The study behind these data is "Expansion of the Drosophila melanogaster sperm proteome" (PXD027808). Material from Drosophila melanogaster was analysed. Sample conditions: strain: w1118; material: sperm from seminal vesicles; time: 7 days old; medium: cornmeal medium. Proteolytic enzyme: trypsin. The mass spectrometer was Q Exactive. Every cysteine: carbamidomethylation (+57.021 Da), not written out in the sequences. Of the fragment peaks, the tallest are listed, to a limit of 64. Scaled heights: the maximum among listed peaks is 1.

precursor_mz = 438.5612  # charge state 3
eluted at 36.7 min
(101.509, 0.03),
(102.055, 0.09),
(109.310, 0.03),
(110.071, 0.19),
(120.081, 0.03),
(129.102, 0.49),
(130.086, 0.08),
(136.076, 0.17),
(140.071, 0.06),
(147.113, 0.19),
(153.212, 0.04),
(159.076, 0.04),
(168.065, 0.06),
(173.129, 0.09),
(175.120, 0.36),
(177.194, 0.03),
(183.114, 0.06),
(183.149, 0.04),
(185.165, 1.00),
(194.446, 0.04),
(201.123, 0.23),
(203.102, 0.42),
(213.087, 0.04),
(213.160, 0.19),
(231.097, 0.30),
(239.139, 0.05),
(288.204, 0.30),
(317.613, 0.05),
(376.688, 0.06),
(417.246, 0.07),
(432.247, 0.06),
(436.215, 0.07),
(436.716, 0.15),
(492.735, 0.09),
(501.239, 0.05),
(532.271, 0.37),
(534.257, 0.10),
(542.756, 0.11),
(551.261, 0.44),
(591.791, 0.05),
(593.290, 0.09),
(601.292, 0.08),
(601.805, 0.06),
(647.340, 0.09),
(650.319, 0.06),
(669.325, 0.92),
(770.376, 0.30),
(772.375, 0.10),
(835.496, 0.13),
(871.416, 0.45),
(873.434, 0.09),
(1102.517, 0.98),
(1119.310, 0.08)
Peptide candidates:
1. LVTETTHDELR (0.99)
Mods: none
Chemical formula: C55H92N16O21
Theoretical neutral mass: 1312.6623 Da
Precursor mass error: -0.4 ppm
Matched intensity: 63%
Cleavages seen: 8 of 10
Source protein: AT14039p (Pykl4, Q9VVH0)
Residues: 81-91
Species: Drosophila melanogaster
Residues whose order the peaks leave open: L1-V2, T3-E4
Interpreted peaks:
| m/z | ion |
|---|---|
| 185.165 | a2 |
| 669.325 | y5 |
| 871.416 | y7 |
| 551.261 | y9^2 |
| 203.102 | int. TT |
| 532.271 | y4 |
| 175.120 | y1 |
| 231.097 | int. TE |
| 770.376 | y6 |
| 288.204 | y2 |
| 201.123 | int. VT |
| 213.160 | b2 |
| 110.071 | H immonium |
| 542.756 | y9-17^2 |
| 173.129 | int. VT-28 |
| 102.055 | E immonium |
| 417.246 | y3 |
| 436.215 | y7^2 |
| 376.688 | y6-18^2 |
| 183.114 | int. VT-18 |
| 591.791 | y10-18^2 |
| 213.087 | int. TE-18 |